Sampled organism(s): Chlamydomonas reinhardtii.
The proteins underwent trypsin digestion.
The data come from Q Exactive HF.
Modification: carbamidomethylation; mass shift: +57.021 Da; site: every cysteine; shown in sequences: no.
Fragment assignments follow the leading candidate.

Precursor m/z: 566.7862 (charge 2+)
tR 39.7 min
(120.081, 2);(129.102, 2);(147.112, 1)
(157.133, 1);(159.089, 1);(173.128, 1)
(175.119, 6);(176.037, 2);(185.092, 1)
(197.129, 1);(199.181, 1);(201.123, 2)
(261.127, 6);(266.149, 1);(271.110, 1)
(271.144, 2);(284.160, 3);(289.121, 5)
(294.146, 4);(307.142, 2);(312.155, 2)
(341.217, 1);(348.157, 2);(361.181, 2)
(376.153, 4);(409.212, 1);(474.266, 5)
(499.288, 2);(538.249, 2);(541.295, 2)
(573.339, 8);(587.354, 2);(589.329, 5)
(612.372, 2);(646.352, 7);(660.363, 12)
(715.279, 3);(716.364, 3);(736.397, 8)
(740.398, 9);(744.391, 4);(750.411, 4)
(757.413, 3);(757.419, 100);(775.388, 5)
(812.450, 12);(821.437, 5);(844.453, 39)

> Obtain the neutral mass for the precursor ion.
1131.558 Da, found by subtracting 1.00728 from the m/z and multiplying the difference by 2.

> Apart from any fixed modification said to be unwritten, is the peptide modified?
Yes (formylation on the N-terminus and oxidation on M1).

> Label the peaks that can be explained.
- y1, 175.119
- y3, 361.181
- y4, 474.266
- y5, 573.339
- y6, 660.363
- y7, 757.419
- y8, 844.453
- b1, 176.037
- b2, 289.121
- b3, 376.153
- y7-NH3, 740.398
- b2-H2O, 271.110
- b3-CH4SO, 312.155
- a2, 261.127
- a3, 348.157
- int(IS-CO), 173.128
- int(SP), 185.092
- int(IS), 201.123
- int(PSV-H2O), 266.149
- int(PSV), 284.160

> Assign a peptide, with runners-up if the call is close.
[+27.9949]-M[+15.9949]ISPSVLADR, probable

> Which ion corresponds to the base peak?
The annotation at m/z 757.419 is y7, which stands for the last 7 residues (PSVLADR), charge 1+.

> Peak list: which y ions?
y1, y3, y4, y5, y6, y7 and y8.

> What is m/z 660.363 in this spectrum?
Peak m/z 660.363 -> y6: the last 6 residues (SVLADR), charge 1+.